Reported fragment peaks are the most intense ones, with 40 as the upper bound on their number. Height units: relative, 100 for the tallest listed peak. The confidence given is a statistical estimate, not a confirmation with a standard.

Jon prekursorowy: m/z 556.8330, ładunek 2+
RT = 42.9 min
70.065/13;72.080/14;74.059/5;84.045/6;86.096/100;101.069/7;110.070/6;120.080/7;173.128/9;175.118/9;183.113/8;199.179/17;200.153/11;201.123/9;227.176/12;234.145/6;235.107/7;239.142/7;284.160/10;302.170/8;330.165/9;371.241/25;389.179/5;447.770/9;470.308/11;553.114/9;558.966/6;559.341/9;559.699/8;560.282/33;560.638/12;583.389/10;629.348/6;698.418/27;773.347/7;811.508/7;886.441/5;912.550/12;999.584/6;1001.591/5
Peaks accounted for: 175.12 y1 +R | 371.24 y3 +PV | 470.31 y4 +V | 583.39 y5 +L | 698.42 y6 +D | 811.51 y7 +L | 912.55 y8 +T | 999.58 y9 +S | 201.12 b2 +IS | 302.17 b3 +T | 447.77 y8-H2O++ | 183.11 b2-H2O | 284.16 b3-H2O | 173.13 a2 | 330.17 TLD internal | 70.07 Imm-P | 72.08 Imm-V | 74.06 Imm-T | 86.10 Imm-L/I
Leading candidate: ISTLDLVPVR
Chance of being right: 0.99
Chemical formula: C50H89N13O15
Calculated monoisotopic mass: 1111.6601 Da
Matched intensity: 61%
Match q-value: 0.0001
Observed mass: 1111.651 Da
Residues the ladder does not order: P8-V9

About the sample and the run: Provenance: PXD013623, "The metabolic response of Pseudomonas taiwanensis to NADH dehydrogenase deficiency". Origin (species): Pseudomonas taiwanensis. Sample details: strain: VLB120; material: cells. Proteolysis was carried out with trypsin. Instrument of acquisition: 6550 iFunnel Q-TOF LC/MS.